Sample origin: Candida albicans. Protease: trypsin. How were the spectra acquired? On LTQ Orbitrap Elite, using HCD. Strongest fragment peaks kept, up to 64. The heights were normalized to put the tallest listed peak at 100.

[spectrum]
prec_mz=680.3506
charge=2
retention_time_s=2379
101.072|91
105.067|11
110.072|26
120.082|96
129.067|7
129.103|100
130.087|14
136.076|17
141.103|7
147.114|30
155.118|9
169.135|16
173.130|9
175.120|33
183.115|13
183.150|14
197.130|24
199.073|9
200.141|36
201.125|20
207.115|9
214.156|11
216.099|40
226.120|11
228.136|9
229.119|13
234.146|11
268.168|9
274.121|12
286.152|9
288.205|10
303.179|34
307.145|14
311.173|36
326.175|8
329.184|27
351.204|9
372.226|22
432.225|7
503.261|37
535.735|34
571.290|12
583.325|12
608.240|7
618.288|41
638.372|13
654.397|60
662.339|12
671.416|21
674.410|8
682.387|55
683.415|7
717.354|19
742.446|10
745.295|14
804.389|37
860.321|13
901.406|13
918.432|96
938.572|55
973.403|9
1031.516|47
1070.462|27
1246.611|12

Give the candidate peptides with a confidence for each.
#1 ISQINSVDAEQR (99%)

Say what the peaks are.
101.072 immonium Q, 173.130 a2, 175.120 y1, 183.115 b2-H2O, 201.125 b2, 286.152 y2-NH3, 303.179 y2, 311.173 b3-H2O, 329.184 b3, 432.225 y3, 503.261 y4, 571.290 y10-H2O 2+, 618.288 y5, 717.354 y6, 804.389 y7, 901.406 y8-NH3, 918.432 y8, 1031.516 y9, 1246.611 y11
Probable co-eluting peptide: GSFPLDHDGEC[Carbamidomethyl]K, 2+, precursor 681.30. Ions: 147.114 y1, 307.145 y2, 608.240 y5, 745.295 y6, 860.321 y7, 1070.462 y9